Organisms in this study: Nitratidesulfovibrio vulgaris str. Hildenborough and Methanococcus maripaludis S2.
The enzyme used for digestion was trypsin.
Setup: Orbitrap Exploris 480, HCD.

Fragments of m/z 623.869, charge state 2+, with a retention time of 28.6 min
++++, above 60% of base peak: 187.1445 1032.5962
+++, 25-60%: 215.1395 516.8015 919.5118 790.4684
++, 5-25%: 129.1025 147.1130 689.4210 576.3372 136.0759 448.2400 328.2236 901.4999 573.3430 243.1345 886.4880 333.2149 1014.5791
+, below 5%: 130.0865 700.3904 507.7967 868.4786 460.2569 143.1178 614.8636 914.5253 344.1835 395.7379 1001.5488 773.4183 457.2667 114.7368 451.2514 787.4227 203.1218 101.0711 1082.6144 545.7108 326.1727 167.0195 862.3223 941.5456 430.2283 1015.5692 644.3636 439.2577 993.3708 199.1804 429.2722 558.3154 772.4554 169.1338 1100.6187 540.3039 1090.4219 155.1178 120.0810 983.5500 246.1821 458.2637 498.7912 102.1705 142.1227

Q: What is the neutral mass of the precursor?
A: Multiplying (m/z − 1.00728) by 2 gives a neutral mass of 1245.723 Da.

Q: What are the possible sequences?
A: TILETLKDSVK [high]

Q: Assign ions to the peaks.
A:
y(1): 147.11
y(2): 246.18
y(3): 333.21
y(4): 448.24
y(5): 576.34
y(6): 689.42
y(7): 790.47
y(7) 2+: 395.74
y(8): 919.51
y(8) 2+: 460.26
y(9): 1032.60
y(9) 2+: 516.80
y(10) 2+: 573.34
b(2): 215.14
b(3): 328.22
b(4): 457.27
b(5): 558.32
b(8): 914.53
b(9): 1001.55
b(10): 1100.62
y(1)-H2O: 129.10
y(1)-NH3: 130.09
y(4)-H2O: 430.23
y(7)-H2O: 772.46
y(8)-H2O: 901.50
y(8)-H2O 2+: 451.25
y(9)-H2O: 1014.58
y(9)-NH3: 1015.57
y(9)-H2O 2+: 507.80
b(4)-H2O: 439.26
b(5)-H2O: 540.30
b(9)-H2O: 983.55
b(10)-H2O: 1082.61
a(2): 187.14
a(4): 429.27
parent-H2O 2+: 614.86
int LE: 243.13
int LET-H2O: 326.17
int LET: 344.18
int TLKD: 458.26